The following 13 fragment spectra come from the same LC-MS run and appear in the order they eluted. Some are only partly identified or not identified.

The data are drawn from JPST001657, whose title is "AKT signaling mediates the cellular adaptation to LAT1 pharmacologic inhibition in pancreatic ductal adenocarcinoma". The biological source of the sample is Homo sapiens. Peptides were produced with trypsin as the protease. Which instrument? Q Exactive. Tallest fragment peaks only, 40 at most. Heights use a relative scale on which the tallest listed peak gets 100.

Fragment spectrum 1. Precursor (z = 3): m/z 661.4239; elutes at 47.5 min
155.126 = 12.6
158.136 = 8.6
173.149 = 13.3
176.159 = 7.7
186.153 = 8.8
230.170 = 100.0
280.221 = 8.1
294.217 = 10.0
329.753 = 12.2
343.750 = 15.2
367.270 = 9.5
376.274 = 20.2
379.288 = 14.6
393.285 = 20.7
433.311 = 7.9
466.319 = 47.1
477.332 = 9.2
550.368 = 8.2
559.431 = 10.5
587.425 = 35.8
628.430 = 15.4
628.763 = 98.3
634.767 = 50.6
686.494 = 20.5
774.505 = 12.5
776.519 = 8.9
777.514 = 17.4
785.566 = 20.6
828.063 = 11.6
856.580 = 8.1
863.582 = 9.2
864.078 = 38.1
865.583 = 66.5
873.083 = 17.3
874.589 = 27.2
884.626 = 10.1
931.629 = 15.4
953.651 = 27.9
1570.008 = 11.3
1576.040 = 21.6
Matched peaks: 376.274 y1 | 367.270 y2++ | 931.629 y4 | 466.319 y4++ | 587.425 b1 | 294.217 b1++ | 686.494 b2 | 343.750 b2++ | 785.566 b3 | 393.285 b3++ | 884.626 b4 | 550.368 y6-H3PO4++ | 953.651 b5-H3PO4 | 477.332 b5-H3PO4++ | 559.431 a1 | 628.763 precursor-H3PO4+++ | 230.170 intact tag
Peptide: [TMT6plex]-K[TMT6plex]VVVS[Phospho]PTK[TMT6plex]K[TMT6plex], 99%
Theoretical neutral mass: 1981.2512 Da
Backbone bonds with an ion: 7 of 8
Protein: Nucleolin (NCL, P19338)
Taxon: Homo sapiens

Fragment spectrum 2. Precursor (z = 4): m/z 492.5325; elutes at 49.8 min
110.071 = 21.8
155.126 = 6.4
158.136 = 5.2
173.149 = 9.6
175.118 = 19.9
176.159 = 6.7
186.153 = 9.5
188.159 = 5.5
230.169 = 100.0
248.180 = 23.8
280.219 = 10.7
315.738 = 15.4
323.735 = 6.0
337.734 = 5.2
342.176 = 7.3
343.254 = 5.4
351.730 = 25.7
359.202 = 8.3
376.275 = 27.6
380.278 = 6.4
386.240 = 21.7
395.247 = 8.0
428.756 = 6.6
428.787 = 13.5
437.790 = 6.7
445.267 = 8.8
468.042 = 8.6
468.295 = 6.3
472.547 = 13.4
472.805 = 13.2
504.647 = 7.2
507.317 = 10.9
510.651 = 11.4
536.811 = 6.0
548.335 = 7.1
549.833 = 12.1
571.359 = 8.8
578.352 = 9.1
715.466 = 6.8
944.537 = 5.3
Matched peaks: 175.118 y1 | 359.202 y3 | 549.833 y7++ | 351.730 b2++ | 342.176 y3-NH3 | 386.240 b3-H3PO4++ | 468.042 precursor-H3PO4++++ | 230.169 intact tag | 468.295 precursor-H3PO4++++ M+1
Peptide: [TMT6plex]-K[TMT6plex]DS[Phospho]PWVK[TMT6plex]PSR, 90%
Theoretical neutral mass: 1966.1010 Da
Backbone bonds with an ion: 4 of 9
Protein: Histone-lysine N-methyltransferase EHMT2 (EHMT2, Q96KQ7)
Taxon: Homo sapiens

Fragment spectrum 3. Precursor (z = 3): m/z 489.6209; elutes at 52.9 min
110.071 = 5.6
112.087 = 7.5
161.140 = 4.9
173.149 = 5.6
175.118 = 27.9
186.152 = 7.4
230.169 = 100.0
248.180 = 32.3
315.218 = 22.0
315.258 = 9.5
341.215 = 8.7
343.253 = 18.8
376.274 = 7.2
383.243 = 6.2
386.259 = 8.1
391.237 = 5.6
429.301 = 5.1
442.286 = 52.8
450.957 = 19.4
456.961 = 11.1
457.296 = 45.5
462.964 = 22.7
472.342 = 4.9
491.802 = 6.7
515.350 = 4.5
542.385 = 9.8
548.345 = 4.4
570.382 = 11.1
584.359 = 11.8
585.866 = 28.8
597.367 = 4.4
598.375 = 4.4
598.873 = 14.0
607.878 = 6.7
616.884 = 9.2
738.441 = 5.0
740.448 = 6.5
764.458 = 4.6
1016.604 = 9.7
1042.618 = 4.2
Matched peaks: 175.118 y1 | 315.218 y3++ | 343.253 b1 | 457.296 b2 | 570.382 b3 | 515.350 y2-NH3 | 740.448 b5-H3PO4 | 315.258 a1 | 429.301 a2 | 542.385 a3 | 456.961 precursor-H3PO4+++ | 112.087 imm. R-NH3 | 230.169 intact tag
Peptide: [TMT6plex]-LNLTS[Phospho]PK[TMT6plex]R, 80%; or [TMT6plex]-LNLT[Phospho]SPK[TMT6plex]R, 20%
Protein: Ankyrin repeat and KH domain-containing protein 1 (ANKHD1, Q8IWZ3)
Taxon: Homo sapiens

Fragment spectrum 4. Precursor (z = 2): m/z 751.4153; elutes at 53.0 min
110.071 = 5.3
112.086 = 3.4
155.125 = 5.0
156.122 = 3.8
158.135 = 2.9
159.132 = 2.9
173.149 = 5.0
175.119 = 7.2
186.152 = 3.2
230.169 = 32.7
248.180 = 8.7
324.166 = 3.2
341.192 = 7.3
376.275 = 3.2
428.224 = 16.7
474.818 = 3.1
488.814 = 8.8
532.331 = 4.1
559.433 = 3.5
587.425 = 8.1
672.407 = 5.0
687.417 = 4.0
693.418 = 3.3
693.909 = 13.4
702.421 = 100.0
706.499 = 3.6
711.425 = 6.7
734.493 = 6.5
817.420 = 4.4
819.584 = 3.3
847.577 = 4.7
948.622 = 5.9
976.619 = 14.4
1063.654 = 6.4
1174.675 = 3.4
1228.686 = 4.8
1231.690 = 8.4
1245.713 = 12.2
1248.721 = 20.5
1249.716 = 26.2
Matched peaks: 175.119 y1 | 587.425 b1 | 734.493 b2 | 847.577 b3 | 976.619 b4 | 488.814 b4++ | 1063.654 b5 | 532.331 b5++ | 341.192 y3-H3PO4 | 428.224 y4-H3PO4 | 817.420 y7-H3PO4 | 559.433 a1 | 706.499 a2 | 819.584 a3 | 948.622 a4 | 702.421 precursor-H3PO4++ | 112.086 imm. R-NH3 | 230.169 intact tag
Peptide: [TMT6plex]-K[TMT6plex]FLESPS[Phospho]R, 99%
Theoretical neutral mass: 1500.8107 Da
Backbone bonds with an ion: 6 of 7
Protein: YEATS domain-containing protein 2 (YEATS2, Q9ULM3)
Taxon: Homo sapiens

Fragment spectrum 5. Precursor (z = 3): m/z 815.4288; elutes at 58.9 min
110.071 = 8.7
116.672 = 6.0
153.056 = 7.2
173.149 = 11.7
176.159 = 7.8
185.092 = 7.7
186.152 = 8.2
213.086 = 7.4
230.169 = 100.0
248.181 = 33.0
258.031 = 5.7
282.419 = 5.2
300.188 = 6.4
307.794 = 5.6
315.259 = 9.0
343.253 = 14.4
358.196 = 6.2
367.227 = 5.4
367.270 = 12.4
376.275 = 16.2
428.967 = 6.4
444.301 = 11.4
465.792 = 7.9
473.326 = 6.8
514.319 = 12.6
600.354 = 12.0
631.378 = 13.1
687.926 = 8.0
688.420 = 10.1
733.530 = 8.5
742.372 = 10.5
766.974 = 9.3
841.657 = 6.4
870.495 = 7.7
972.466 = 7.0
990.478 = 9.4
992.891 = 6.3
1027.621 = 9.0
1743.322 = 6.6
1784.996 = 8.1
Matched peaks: 376.275 y1 | 733.530 y2 | 367.270 y2++ | 631.378 y7++ | 687.926 y8++ | 343.253 b1 | 444.301 b2 | 600.354 b4-H3PO4 | 972.466 b7-H3PO4 | 315.259 a1 | 230.169 intact tag
Peptide: [TMT6plex]-LTSS[Phospho]C[Carbamidomethyl]PDLPSQTDK[TMT6plex]K[TMT6plex], 50%; or [TMT6plex]-LTS[Phospho]SC[Carbamidomethyl]PDLPSQTDK[TMT6plex]K[TMT6plex], 45%
Protein: Syntaxin-17 (STX17, P56962)
Taxon: Homo sapiens

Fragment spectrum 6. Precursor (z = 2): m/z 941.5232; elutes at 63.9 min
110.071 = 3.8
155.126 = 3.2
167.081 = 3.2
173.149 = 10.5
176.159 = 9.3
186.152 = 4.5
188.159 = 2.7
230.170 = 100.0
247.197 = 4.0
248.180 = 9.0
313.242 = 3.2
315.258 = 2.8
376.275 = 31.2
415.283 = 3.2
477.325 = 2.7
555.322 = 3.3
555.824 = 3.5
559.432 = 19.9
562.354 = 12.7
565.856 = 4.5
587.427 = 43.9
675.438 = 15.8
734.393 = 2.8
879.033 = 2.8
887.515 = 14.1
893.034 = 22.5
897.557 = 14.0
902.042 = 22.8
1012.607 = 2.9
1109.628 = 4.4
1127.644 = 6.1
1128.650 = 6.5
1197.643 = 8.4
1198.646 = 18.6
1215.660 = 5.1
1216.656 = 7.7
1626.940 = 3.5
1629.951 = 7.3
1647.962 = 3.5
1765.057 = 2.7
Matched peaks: 376.275 y1 | 562.354 y2 | 675.438 y3 | 887.515 y5 | 587.427 b1 | 1197.643 y9-H3PO4 | 897.557 b5-H3PO4 | 1109.628 b7-H3PO4 | 555.322 b7-H3PO4++ | 559.432 a1 | 230.170 intact tag | 555.824 b7-H3PO4++ M+1
Peptide: [TMT6plex]-K[TMT6plex]PSGS[Phospho]PDLWK[TMT6plex], 90%; or [TMT6plex]-K[TMT6plex]PS[Phospho]GSPDLWK[TMT6plex], 10%
Theoretical neutral mass: 1881.0370 Da
Backbone bonds with an ion: 5 of 9
Protein: Chromosome alignment-maintaining phosphoprotein 1 (CHAMP1, Q96JM3)
Taxon: Homo sapiens

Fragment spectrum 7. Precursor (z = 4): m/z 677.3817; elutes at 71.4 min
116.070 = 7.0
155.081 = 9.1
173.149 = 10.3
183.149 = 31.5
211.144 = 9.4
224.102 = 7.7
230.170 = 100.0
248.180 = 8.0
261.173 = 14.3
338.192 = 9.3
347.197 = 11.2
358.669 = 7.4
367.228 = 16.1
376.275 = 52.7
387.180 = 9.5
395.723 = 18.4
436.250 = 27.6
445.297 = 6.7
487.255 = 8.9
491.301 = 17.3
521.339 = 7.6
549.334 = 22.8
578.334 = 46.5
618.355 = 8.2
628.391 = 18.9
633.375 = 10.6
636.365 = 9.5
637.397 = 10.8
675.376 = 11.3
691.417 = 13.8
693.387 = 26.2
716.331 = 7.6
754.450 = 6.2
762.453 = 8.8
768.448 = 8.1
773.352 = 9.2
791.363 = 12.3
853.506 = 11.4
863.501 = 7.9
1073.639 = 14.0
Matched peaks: 376.275 y1 | 491.301 y2 | 578.334 y3 | 691.417 y4 | 762.453 y5 | 863.501 y6 | 1073.639 y8 | 853.506 y12++ | 367.228 b1 | 791.363 b5 | 436.250 b2-H3PO4 | 549.334 b3-H3PO4 | 636.365 b4-H3PO4 | 716.331 b4-H2O | 358.669 b4-H2O++ | 693.387 b5-H3PO4 | 773.352 b5-H2O | 347.197 b5-H3PO4++ | 387.180 b5-H2O++ | 395.723 b6-H3PO4++ | 768.448 b11-H3PO4++ | 155.081 internal-GP | 183.149 internal-PI-CO | 211.144 internal-PI | 445.297 internal-SK[TMT6plex] | 633.375 internal-STSK[TMT6plex] | 230.170 intact tag
Peptide: [TMT6plex]-HS[Phospho]ISGPISTSK[TMT6plex]PLTALSDK[TMT6plex], 95%
Theoretical neutral mass: 2705.4973 Da
Backbone bonds with an ion: 10 of 18
Protein: Cytospin-A (SPECC1L, Q69YQ0)
Taxon: Homo sapiens

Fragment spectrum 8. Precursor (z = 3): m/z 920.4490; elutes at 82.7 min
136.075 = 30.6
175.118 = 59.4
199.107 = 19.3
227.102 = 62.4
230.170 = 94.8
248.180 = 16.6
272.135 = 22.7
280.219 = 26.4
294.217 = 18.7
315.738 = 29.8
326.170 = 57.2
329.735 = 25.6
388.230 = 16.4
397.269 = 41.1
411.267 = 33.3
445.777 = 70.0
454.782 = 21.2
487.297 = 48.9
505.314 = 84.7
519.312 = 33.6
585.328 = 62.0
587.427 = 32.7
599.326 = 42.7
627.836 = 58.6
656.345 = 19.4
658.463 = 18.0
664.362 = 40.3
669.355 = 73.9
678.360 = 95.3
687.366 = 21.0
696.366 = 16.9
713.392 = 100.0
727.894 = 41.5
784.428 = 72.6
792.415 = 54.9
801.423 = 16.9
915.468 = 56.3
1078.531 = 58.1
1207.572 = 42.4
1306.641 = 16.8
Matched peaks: 175.118 y1 | 388.230 y3 | 487.297 y4 | 713.392 y6 | 784.428 y7 | 915.468 y8 | 1078.531 y9 | 1207.572 y10 | 1306.641 y11 | 587.427 b1 | 294.217 b1++ | 658.463 b2 | 329.735 b2++ | 411.267 b3++ | 272.135 y2-NH3 | 696.366 y6-NH3 | 445.777 b4-H3PO4++ | 519.312 b5-H3PO4++ | 627.836 b7-H3PO4++ | 678.360 b8-H3PO4++ | 727.894 b9-H3PO4++ | 792.415 b10-H3PO4++ | 199.107 internal-PE-CO | 227.102 internal-PE | 326.170 internal-PEV | 136.075 imm. Y | 230.170 intact tag
Peptide: [TMT6plex]-K[TMT6plex]AYS[Phospho]FC[Carbamidomethyl]GTVEYMAPEVVNR, 98%
Theoretical neutral mass: 2758.3266 Da
Backbone bonds with an ion: 12 of 18

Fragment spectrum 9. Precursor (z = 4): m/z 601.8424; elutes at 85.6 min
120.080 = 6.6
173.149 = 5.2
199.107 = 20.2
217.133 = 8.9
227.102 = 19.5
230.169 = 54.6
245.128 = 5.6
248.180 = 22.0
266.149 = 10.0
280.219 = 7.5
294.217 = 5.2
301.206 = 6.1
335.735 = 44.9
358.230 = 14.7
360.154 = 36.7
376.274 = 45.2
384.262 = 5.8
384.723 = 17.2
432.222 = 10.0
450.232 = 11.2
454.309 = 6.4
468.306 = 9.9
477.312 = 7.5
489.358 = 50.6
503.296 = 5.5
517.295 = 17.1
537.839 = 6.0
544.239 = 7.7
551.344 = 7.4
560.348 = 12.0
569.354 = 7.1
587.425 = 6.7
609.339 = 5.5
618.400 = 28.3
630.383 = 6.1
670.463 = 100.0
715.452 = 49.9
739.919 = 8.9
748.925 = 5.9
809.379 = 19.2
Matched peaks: 376.274 y1 | 489.358 y2 | 618.400 y3 | 715.452 y4 | 358.230 y4++ | 587.425 b1 | 294.217 b1++ | 384.723 b2++ | 517.295 b5++ | 609.339 b7++ | 670.463 b2-H3PO4 | 335.735 b2-H3PO4++ | 384.262 b3-H3PO4++ | 468.306 b5-H3PO4++ | 560.348 b7-H3PO4++ | 739.919 b10-H3PO4++ | 199.107 internal-PE-CO | 217.133 internal-PF-CO | 227.102 internal-PE | 245.128 internal-PF | 266.149 internal-PPA | 360.154 internal-PFD | 450.232 internal-PPAPS | 544.239 internal-PSPFD | 120.080 imm. F | 230.169 intact tag
Peptide: [TMT6plex]-K[TMT6plex]T[Phospho]PPAPSPFDLPELK[TMT6plex], 99%
Theoretical neutral mass: 2403.3423 Da
Backbone bonds with an ion: 8 of 14
Protein: Chromosome-associated kinesin KIF4A (KIF4A, O95239)
Taxon: Homo sapiens

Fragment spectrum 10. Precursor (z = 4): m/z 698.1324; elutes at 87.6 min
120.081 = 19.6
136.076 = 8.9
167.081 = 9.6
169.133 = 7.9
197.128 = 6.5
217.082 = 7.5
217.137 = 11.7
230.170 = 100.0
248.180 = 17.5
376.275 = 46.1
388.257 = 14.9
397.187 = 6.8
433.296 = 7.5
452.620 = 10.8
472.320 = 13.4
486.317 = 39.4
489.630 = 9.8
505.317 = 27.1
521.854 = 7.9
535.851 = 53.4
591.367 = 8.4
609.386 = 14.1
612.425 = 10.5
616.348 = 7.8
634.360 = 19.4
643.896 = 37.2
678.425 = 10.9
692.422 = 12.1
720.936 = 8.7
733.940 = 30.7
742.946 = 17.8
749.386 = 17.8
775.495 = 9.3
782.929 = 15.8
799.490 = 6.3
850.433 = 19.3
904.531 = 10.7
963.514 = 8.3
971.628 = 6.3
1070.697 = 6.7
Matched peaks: 376.275 y1 | 505.317 y2 | 634.360 y3 | 749.386 y4 | 850.433 y5 | 963.514 y6 | 388.257 b3++ | 971.628 b5 | 486.317 b5++ | 1070.697 b6 | 535.851 b6++ | 609.386 b7++ | 616.348 y3-H2O | 643.896 b8-H3PO4++ | 692.422 b9-H3PO4++ | 742.946 b10-H3PO4++ | 782.929 b10-H2O++ | 799.490 b11-H3PO4++ | 169.133 internal-PV-CO | 197.128 internal-PV | 217.082 internal-TD | 120.081 imm. F | 230.170 intact tag
Peptide: [TMT6plex]-STK[TMT6plex]PVVFS[Phospho]PTLMLTDEEK[TMT6plex], 99%
Theoretical neutral mass: 2788.4942 Da
Backbone bonds with an ion: 10 of 17
Protein: Ubiquitin carboxyl-terminal hydrolase 8 (USP8, P40818)
Taxon: Homo sapiens

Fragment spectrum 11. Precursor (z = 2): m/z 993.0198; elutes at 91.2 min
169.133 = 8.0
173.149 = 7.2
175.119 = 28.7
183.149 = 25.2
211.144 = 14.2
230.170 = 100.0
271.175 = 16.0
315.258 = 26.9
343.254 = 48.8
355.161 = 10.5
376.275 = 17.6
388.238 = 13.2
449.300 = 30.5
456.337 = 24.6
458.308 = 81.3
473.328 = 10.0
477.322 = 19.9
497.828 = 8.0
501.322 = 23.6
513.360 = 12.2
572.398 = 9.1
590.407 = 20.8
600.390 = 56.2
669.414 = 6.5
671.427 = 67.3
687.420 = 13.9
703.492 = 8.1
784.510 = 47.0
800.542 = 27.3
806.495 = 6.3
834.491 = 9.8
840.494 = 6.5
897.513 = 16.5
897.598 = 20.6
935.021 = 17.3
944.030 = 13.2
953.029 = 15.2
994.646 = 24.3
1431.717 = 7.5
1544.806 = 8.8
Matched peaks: 175.119 y1 | 458.308 y4 | 840.494 y8 | 897.513 y9 | 343.254 b1 | 456.337 b2 | 513.360 b3 | 600.390 b4 | 687.420 b5 | 834.491 b6 | 271.175 y2-NH3 | 1431.717 y15-H3PO4 | 1544.806 y16-H3PO4 | 669.414 b5-H2O | 315.258 a1 | 572.398 a4 | 806.495 a6 | 944.030 precursor-H3PO4++ | 230.170 intact tag
Peptide: [TMT6plex]-LLGSSFSS[Phospho]GPVADGIIR, 60%; or [TMT6plex]-LLGSSFS[Phospho]SGPVADGIIR, 35%
Protein: Protein sprouty homolog 2 (SPRY2, O43597)
Taxon: Homo sapiens

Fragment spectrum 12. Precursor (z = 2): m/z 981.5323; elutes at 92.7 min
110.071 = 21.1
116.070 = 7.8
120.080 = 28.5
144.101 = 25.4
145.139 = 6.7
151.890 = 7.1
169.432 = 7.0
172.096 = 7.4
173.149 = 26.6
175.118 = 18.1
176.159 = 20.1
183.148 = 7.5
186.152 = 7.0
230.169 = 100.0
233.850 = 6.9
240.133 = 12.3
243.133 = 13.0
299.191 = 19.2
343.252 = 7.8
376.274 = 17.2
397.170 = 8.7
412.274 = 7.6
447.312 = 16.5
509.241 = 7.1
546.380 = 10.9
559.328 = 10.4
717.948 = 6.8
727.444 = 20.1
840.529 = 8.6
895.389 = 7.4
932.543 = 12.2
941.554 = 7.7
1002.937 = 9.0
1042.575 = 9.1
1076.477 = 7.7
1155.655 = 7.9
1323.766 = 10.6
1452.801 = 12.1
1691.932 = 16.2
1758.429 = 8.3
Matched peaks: 175.118 y1 | 727.444 y7 | 840.529 y8 | 1323.766 y12 | 1452.801 y13 | 397.170 b1 | 412.274 b2-H3PO4 | 932.543 precursor-H3PO4++ | 230.169 intact tag
Peptide: [TMT6plex]-S[Phospho]LEQNIQLPAALLSR, 90%
Theoretical neutral mass: 1961.0550 Da
Backbone bonds with an ion: 6 of 14
Protein: DNA replication licensing factor MCM7 (MCM7, P33993)
Taxon: Homo sapiens

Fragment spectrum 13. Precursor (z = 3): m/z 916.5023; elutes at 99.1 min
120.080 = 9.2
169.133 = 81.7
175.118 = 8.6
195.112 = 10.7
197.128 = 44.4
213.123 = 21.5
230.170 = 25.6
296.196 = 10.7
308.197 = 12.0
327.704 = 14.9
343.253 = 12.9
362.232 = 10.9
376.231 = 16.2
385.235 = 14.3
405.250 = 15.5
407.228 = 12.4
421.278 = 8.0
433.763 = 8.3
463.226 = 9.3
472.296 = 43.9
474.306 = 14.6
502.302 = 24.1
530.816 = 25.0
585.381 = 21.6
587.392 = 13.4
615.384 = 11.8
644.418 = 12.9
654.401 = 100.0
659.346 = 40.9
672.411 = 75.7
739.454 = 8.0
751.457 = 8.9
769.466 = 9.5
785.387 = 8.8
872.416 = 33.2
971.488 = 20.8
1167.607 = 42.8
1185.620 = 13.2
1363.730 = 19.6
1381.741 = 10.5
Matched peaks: 175.118 y1 | 463.226 y5 | 659.346 y7 | 343.253 b1 | 472.296 b2 | 585.381 b3 | 672.411 b4 | 769.466 b5 | 785.387 y9-H3PO4 | 872.416 y10-H3PO4 | 971.488 y11-H3PO4 | 1167.607 y13-H3PO4 | 1363.730 y15-H3PO4 | 654.401 b4-H2O | 751.457 b5-H2O | 644.418 a4 | 169.133 internal-PV-CO | 195.112 internal-PP | 197.128 internal-PV | 296.196 internal-VPV | 308.197 internal-PPL | 405.250 internal-PPPL | 421.278 internal-PPLL | 502.302 internal-PPPPL | 615.384 internal-PPPPLL | 230.170 intact tag
Peptide: [TMT6plex]-LELSPPPPLLPVPVVSGS[Phospho]PVGSSGR, 95%
Theoretical neutral mass: 2746.4873 Da
Backbone bonds with an ion: 8 of 24
Protein: Isoform 2 of Solute carrier family 35 member B1 (SLC35B1, P78383-2)
Taxon: Homo sapiens